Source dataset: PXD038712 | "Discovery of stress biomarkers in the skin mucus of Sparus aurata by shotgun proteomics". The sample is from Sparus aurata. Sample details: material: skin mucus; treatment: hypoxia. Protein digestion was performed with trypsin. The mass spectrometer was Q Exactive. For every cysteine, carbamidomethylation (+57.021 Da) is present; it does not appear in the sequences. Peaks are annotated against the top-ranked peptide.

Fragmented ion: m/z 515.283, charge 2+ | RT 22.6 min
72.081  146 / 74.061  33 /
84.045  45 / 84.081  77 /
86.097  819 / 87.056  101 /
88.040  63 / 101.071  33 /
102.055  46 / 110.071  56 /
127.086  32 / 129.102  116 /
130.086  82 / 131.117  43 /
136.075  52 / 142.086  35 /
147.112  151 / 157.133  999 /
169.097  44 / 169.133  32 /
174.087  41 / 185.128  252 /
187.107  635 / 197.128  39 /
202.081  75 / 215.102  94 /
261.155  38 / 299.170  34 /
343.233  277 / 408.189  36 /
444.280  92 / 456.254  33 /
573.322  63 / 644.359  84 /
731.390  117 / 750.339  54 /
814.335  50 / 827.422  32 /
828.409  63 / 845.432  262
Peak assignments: 147.112 -> y1 | 343.233 -> y3 | 444.280 -> y4 | 573.322 -> y5 | 644.359 -> y6 | 731.390 -> y7 | 845.432 -> y8 | 185.128 -> b2 | 299.170 -> b3 | 129.102 -> y1-H2O | 130.086 -> y1-NH3 | 827.422 -> y8-H2O | 828.409 -> y8-NH3 | 157.133 -> a2 | 169.133 -> int PV-CO | 174.087 -> int NS-CO | 197.128 -> int PV | 202.081 -> int NS | 72.081 -> imm V | 74.061 -> imm T | 84.045 -> imm E-H2O | 84.081 -> imm K-NH3 | 86.097 -> imm L/I | 87.056 -> imm N | 102.055 -> imm E
Rank 1: AINSAETPVK (near certain)
Bonds covered: 7 of 9
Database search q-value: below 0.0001
Protein: Huntingtin-interacting protein 1-related protein (HIP1R, A0A671UVC0)
Residues the ladder does not order: A1-I2, P8-V9